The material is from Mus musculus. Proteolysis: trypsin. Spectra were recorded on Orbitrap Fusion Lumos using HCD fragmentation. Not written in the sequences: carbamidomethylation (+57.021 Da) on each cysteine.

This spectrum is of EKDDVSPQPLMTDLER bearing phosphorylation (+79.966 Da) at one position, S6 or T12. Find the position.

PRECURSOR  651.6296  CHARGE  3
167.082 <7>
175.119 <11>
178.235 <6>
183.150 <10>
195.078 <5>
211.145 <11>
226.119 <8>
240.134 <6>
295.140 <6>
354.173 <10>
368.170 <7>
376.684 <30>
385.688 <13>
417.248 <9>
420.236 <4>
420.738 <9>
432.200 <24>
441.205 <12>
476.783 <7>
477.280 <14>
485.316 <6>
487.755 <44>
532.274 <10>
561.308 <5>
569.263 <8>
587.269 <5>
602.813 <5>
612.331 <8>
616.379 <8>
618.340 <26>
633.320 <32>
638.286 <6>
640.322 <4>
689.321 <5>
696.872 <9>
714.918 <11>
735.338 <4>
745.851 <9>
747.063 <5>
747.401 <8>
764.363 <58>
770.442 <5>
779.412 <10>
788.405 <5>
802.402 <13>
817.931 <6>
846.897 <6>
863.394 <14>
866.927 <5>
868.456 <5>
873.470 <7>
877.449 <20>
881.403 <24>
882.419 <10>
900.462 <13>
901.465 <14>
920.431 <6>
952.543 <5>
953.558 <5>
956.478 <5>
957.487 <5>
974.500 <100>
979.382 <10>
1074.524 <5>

There is a fit between y8^2 at 487.755, y6 at 764.363 and y8 at 974.500 and S6, and none between y8^2 at 487.755, y6 at 764.363 and y8 at 974.500 and T12. Site assignment: S6 (EKDDVS[Phospho]PQPLMTDLER).

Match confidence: 99%
Explained peaks: y8 (974.50), y6 (764.36), y8^2 (487.76), y5 (633.32), b8-98 (881.40), y7 (877.45), b8-98^2 (441.21), internal-PL (211.15), y1 (175.12), internal-PL-28 (183.15), b8 (979.38), y4 (532.27), y3 (417.25), b5-18 (569.26), internal-PQ (226.12), b2-18 (240.13), b5 (587.27)